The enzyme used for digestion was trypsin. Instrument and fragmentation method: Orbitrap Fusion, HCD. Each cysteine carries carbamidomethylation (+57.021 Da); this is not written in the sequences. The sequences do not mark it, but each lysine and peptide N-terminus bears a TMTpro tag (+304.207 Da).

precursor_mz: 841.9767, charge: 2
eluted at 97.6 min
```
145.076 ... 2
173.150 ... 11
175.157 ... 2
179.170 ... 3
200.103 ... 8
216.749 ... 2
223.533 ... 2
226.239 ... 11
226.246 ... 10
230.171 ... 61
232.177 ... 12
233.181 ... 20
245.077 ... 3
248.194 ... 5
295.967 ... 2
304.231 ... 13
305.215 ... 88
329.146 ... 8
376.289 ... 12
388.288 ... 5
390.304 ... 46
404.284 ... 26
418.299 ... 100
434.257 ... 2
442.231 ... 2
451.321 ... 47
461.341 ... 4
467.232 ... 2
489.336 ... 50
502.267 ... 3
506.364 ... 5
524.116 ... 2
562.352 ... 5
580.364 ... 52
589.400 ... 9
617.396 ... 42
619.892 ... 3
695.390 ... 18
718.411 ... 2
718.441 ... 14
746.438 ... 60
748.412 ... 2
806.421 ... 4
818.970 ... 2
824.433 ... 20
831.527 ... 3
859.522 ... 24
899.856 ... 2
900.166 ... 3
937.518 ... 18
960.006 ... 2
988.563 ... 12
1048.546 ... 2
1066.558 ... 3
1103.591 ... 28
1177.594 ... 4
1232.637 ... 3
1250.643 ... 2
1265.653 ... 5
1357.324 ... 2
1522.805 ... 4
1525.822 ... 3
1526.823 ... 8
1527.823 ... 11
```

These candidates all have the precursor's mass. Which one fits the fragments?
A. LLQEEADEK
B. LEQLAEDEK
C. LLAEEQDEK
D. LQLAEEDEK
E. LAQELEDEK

E, sequence LAQELEDEK. Matched b and y ion counts: 8 for A, 10 for B, 8 for C, 10 for D and 15 for E.

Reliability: 0.99
Assignments:
* 200.10 = internal-AQ
* 245.08 = internal-ED
* 305.22 = whole tag
* 329.15 = internal-AQE
* 390.30 = a1
* 418.30 = b1
* 442.23 = internal-AQEL
* 451.32 = y1
* 461.34 = a2
* 489.34 = b2
* 562.35 = y2-H2O
* 580.36 = y2
* 589.40 = a3
* 617.40 = b3
* 695.39 = y3
* 718.44 = a4
* 746.44 = b4
* 806.42 = y4-H2O
* 824.43 = y4
* 831.53 = a5
* 859.52 = b5
* 937.52 = y5
* 988.56 = b6
* 1048.55 = y6-H2O
* 1066.56 = y6
* 1103.59 = b7
* 1177.59 = y7-NH3
* 1232.64 = b8
* 1265.65 = y8